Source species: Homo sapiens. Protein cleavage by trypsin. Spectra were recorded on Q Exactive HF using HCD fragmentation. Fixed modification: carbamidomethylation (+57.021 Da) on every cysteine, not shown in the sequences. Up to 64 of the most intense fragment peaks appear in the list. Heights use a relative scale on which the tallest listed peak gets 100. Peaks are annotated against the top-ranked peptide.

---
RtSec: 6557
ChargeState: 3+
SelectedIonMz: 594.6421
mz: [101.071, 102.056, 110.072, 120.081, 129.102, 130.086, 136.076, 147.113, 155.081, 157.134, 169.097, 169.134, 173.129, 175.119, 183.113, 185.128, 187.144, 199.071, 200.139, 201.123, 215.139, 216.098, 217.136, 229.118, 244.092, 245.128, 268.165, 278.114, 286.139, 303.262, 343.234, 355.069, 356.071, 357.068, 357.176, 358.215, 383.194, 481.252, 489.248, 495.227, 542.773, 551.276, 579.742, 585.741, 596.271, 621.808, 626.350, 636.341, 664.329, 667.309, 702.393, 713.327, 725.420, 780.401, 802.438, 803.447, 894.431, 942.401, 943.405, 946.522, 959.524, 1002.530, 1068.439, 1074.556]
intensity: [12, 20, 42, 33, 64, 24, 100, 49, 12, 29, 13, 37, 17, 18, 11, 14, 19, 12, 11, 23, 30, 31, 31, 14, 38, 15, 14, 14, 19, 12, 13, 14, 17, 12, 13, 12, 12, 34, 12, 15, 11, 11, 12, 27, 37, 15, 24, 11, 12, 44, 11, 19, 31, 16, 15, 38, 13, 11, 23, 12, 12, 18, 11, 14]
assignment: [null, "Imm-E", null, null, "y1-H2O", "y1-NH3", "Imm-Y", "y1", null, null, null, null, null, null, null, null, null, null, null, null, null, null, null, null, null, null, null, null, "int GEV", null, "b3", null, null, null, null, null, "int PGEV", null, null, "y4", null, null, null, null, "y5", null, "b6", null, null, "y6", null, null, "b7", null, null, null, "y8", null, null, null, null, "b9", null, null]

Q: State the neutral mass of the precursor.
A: Evaluating 3 × (m/z − 1.00728) gives 1780.904 Da.

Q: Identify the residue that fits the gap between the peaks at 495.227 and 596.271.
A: Here the gap is 101.044, a match for threonine (T) with its residue mass of 101.048.

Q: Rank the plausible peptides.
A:
  KLTPGEVYNLATCSTK | 99%

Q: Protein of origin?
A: Neuronal pentraxin-1 (NPTX1, Q15818), residues 385 to 400.